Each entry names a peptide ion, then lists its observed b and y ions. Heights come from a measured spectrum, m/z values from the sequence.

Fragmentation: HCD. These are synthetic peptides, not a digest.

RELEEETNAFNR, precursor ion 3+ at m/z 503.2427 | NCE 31
175.119=234 = y1,218.619=23 = y3 2+,254.137=37 = y4 2+,286.151=137 = b2,289.162=395 = y2,329.164=35 = b5 2+,
393.685=26 = b6 2+,399.235=486 = b3,426.204=30 = y7 2+,436.230=999 = y3,444.209=62 = b7 2+,507.267=891 = y4,
528.278=862 = b4,536.749=92 = b9 2+,621.310=886 = y5,657.320=981 = b5,722.358=433 = y6,786.363=814 = b6,
851.401=95 = y7,887.411=186 = b7,980.443=21 = y8,1001.453=108 = b8

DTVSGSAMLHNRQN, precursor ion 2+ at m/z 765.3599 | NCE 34
133.061=28 = y1,217.082=922 = b2,261.119=34 = y2,316.150=168 = b3,403.182=147 = b4,417.220=209 = y3,
456.727=83 = y7 2+,460.204=47 = b5,492.246=92 = y8 2+,531.263=659 = y4,535.762=131 = y9 2+,547.236=92 = b6,
564.272=242 = y10 2+,607.788=551 = y11 2+,618.273=95 = b7,635.304=60 = b12 2+,657.323=232 = y12 2+,668.322=999 = y5,
699.333=64 = b13 2+,707.846=81 = y13 2+,749.313=53 = b8,781.406=601 = y6,862.398=28 = b9,912.447=452 = y7,
983.484=298 = y8,999.456=41 = b10,1070.516=212 = y9,1113.499=24 = b11,1127.537=530 = y10,1214.569=894 = y11,
1269.600=14 = b12,1313.638=73 = y12

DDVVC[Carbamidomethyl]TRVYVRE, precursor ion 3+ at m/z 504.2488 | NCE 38
148.060=677 = y1,231.061=227 = b2,304.162=42 = y2,330.130=60 = b3,403.230=37 = y3,411.235=26 = y6 2+,
461.759=106 = y7 2+,541.774=524 = y8 2+,566.293=114 = y4,591.308=999 = y9 2+,640.843=523 = y10 2+,665.362=105 = y5,
698.356=112 = y11 2+

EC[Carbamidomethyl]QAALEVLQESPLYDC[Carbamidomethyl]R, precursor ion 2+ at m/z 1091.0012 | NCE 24
175.119=67 = y1,290.081=77 = b2,335.150=398 = y2,418.139=134 = b3,450.177=409 = y3,489.176=215 = b4,
560.213=407 = b5,613.240=281 = y4,673.297=428 = b6,726.324=41 = y5,802.340=420 = b7,823.377=999 = y6,
846.917=7 = y14 2+,901.408=586 = b8,910.409=935 = y7,946.465=50 = y16 2+,1014.492=352 = b9,1026.480=7 = y17 2+,
1039.451=572 = y8,1142.551=143 = b10,1167.510=800 = y9,1271.594=201 = b11,1280.594=862 = y10,1358.626=147 = b12,
1379.662=462 = y11,1508.705=490 = y12,1568.762=30 = b14,1621.789=282 = y13,1692.826=155 = y14,1731.826=18 = b15,
1763.863=77 = y15,1846.853=12 = b16,1891.922=14 = y16

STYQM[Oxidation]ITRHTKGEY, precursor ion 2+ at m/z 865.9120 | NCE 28
182.081=22 = y1,189.087=24 = b2,352.150=30 = b3,480.209=88 = b4,496.240=366 = y4,567.772=44 = b9 2+,
597.288=203 = y5,618.296=137 = b10 2+,626.311=40 = y10 2+,627.244=57 = b5,682.343=998 = b11 2+,690.340=136 = y11 2+,
710.854=306 = b12 2+,734.347=171 = y6,771.872=228 = y12 2+,775.375=999 = b13 2+,822.396=65 = y13 2+,890.448=150 = y7,
991.496=242 = y8,997.477=157 = b8,1104.580=180 = y9,1134.536=140 = b9,1235.584=160 = b10,1251.615=85 = y10,
1379.674=31 = y11

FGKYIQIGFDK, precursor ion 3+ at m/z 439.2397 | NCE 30
147.113=224 = y1,205.097=91 = b2,233.618=6 = y4 2+,262.140=439 = y2,305.173=29 = b5 2+,333.192=104 = b3,
369.203=64 = b6 2+,409.208=162 = y3,466.230=999 = y4,496.255=216 = b4,556.311=35 = y9 2+,579.314=560 = y5,
584.822=107 = y10 2+,609.340=207 = b5,707.372=100 = y6,737.398=155 = b6,820.456=96 = y7,983.520=172 = y8